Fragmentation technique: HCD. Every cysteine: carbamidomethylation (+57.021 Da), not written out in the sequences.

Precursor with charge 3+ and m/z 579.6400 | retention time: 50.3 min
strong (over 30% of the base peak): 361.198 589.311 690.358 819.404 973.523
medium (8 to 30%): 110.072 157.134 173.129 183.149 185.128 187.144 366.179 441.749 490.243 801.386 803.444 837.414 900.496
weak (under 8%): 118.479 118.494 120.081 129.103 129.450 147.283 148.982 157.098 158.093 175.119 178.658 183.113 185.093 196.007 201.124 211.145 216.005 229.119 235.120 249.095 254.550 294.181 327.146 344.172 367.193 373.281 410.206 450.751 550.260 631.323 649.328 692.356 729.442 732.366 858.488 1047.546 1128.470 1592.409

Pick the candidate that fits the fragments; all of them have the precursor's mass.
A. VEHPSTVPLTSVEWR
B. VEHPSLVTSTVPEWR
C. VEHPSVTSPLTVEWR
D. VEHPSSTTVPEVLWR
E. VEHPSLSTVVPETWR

Answer: C

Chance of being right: 99%
Ions assigned: y1+ = 175.119, y2+ = 361.198, y3+ = 490.243, y4+ = 589.311, y5+ = 690.358, y6+ = 803.444, y7+ = 900.496, y7++ = 450.751, b2+ = 229.119, b3+ = 366.179, b5+ = 550.260, b6+ = 649.328, b8+ = 837.414, b10+ = 1047.546, y1-NH3+ = 158.093, y2-NH3+ = 344.172, y7-H2O++ = 441.749, b6-H2O+ = 631.323, b7-H2O+ = 732.366, b8-H2O++ = 410.206, a2+ = 201.124, internal PS-CO = 157.098, internal PL-CO = 183.149, internal PS = 185.093, internal PL = 211.145, internal HP = 235.120, imm(H) = 110.072